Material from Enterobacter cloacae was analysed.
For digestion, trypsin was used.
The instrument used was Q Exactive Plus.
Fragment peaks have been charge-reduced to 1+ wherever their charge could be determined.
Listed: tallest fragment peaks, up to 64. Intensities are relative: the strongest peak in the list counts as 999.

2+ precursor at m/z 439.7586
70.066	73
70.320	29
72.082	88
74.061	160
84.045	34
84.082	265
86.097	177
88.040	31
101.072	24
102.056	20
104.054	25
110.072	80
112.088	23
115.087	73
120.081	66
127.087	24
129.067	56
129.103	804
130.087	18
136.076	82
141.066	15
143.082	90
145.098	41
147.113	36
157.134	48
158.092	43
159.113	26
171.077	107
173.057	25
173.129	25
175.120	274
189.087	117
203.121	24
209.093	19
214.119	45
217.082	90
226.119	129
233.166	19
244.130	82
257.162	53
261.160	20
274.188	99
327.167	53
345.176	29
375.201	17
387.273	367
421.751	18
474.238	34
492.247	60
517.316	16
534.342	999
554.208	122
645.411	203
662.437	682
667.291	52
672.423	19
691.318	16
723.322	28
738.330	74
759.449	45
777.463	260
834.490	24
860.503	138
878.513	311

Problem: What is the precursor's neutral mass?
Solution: A neutral mass of 877.503 Da follows from (m/z − 1.00728) × 2.

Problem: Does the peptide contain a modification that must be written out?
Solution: None to report.

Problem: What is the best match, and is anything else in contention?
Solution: TDKFIVR, 0.99

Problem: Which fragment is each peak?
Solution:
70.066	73 n/a
70.320	29 n/a
72.082	88 imm V
74.061	160 a1+
84.045	34 n/a
84.082	265 imm K-NH3
86.097	177 imm L/I
88.040	31 imm D
101.072	24 n/a
102.056	20 n/a
104.054	25 n/a
110.072	80 n/a
112.088	23 imm R-NH3
115.087	73 n/a
120.081	66 imm F
127.087	24 n/a
129.067	56 n/a
129.103	804 n/a
130.087	18 n/a
136.076	82 n/a
141.066	15 n/a
143.082	90 n/a
145.098	41 n/a
147.113	36 n/a
157.134	48 n/a
158.092	43 y1-NH3+
159.113	26 n/a
171.077	107 n/a
173.057	25 n/a
173.129	25 n/a
175.120	274 y1+
189.087	117 a2+
203.121	24 n/a
209.093	19 n/a
214.119	45 n/a
217.082	90 b2+
226.119	129 n/a
233.166	19 FI-CO internal
244.130	82 DK internal
257.162	53 y2-NH3+
261.160	20 FI internal
274.188	99 y2+
327.167	53 b3-H2O+
345.176	29 b3+
375.201	17 n/a
387.273	367 y3+
421.751	18 n/a
474.238	34 b4-H2O+
492.247	60 b4+
517.316	16 y4-NH3+
534.342	999 y4+
554.208	122 n/a
645.411	203 y5-NH3+
662.437	682 y5+
667.291	52 n/a
672.423	19 n/a
691.318	16 n/a
723.322	28 n/a
738.330	74 n/a
759.449	45 y6-H2O+
777.463	260 y6+
834.490	24 n/a
860.503	138 n/a
878.513	311 prec+